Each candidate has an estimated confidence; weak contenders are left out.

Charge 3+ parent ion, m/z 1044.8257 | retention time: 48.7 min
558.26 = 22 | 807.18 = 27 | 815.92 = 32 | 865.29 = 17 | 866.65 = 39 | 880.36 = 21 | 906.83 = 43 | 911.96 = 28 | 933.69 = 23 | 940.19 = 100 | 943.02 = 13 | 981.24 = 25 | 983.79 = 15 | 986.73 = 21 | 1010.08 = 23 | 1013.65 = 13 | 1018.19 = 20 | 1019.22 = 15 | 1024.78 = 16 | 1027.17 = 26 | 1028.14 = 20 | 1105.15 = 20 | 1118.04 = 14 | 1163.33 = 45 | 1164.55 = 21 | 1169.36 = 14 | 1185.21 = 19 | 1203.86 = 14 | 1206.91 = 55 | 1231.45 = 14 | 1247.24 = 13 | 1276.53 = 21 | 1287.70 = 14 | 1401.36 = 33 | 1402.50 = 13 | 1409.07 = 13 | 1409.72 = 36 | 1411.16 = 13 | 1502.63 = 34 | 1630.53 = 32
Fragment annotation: 807.18 [y6] | 815.92 [y14++] | 866.65 [y15++] | 880.36 [b9] | 906.83 [b18++] | 981.24 [b10] | 983.79 [b20-H2O++] | 1105.15 [b22-H2O++] | 1118.04 [y20-H2O++] | 1163.33 [b23++] | 1185.21 [b12] | 1401.36 [b14] | 1402.50 [b14 13C] | 1502.63 [b15] | 1630.53 [y14]
Interpretation: VGPGMPVEITGFSETPNVGDELVEMENER
Certainty: fairly confident, 90%
Chemical formula: C133H210N34O49S2
Calculated mass: 3131.4427 Da
Mass error: +4.0 ppm
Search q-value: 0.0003
Organism: Akkermansia muciniphila
Observed mass: 3131.455 Da
Stretches of unproven order: V1-I9, G11-F12, S13-E14, P16-V18, G19-V23, E24-R29

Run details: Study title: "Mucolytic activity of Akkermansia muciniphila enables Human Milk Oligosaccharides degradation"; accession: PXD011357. Source species: Akkermansia muciniphila ATCC BAA-835. Sample conditions: strain: Muc T (ATCC BAA-835); material: cells; genotype: wild type; medium: basal medium with 0.5% purified mucin; time: 15 h. Protease: trypsin. The spectra come from LTQ Orbitrap, and fragmentation was by CID. Fragments were measured at unit resolution, so match them within 0.5 m/z.